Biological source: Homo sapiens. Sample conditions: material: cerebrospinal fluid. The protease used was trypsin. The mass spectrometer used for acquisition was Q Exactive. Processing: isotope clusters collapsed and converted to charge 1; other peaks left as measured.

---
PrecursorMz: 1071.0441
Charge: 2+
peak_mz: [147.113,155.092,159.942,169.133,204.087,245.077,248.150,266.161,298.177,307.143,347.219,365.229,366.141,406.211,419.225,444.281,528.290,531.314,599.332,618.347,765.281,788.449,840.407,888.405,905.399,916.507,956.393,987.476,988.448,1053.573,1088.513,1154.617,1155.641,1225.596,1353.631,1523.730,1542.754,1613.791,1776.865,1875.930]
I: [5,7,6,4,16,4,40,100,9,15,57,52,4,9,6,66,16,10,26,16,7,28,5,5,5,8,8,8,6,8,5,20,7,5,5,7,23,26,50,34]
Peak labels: 147.113 y1+, 248.150 b2-H2O+, 266.161 b2+, 298.177 int PVT, 347.219 b3-H2O+, 365.229 b3+, 444.281 y4+, 528.290 b4+, 531.314 y5+, 599.332 b5+, 618.347 y6+, 788.449 y8+, 840.407 b15-H2O++, 888.405 b7+, 916.507 y9+, 987.476 b8+, 1053.573 y10+, 1088.513 b9+, 1154.617 y11+, 1225.596 b10+, 1353.631 b11+, 1523.730 b13+, 1542.754 y14+, 1613.791 y15+, 1776.865 y16+, 1875.930 y17+
Best hit: HKVYAC(+57.02)EVTHQGLSSPVTK [99%]
Modified residues: carbamidomethylation on C6; Explained intensity: 86%; Backbone bonds with an ion: 13 of 18; Neutral mass: 2140.074 Da; Order taken from the database: H1-K2, C6-E7, G12-L13, P16-T18